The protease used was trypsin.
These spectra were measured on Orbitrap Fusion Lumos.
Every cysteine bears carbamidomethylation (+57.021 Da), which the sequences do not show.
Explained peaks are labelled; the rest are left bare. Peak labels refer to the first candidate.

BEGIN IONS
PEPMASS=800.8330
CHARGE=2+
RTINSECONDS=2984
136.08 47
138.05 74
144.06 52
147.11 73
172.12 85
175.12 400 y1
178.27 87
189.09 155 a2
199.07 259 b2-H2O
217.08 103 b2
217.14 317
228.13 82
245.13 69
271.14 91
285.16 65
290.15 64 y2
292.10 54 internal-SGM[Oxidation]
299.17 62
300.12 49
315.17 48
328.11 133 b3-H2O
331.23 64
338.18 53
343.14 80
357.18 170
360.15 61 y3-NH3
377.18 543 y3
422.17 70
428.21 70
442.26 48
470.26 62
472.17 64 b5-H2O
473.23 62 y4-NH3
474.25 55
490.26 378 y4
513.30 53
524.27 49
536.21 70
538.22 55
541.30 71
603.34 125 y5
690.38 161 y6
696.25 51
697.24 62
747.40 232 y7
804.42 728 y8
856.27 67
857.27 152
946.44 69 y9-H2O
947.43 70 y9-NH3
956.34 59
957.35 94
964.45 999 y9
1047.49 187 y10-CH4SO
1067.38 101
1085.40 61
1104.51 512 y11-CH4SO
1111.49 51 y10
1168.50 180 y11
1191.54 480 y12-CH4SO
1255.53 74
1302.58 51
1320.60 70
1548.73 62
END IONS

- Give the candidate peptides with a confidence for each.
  {"DTESGM[Oxidation]CGGSIISDR": 0.99}

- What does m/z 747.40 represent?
  m/z 747.40 is assigned as y7, that is, the last 7 residues (GSIISDR), charge 1+.

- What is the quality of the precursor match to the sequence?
  We calculate m/z 800.8325, so the error is +0.6 ppm.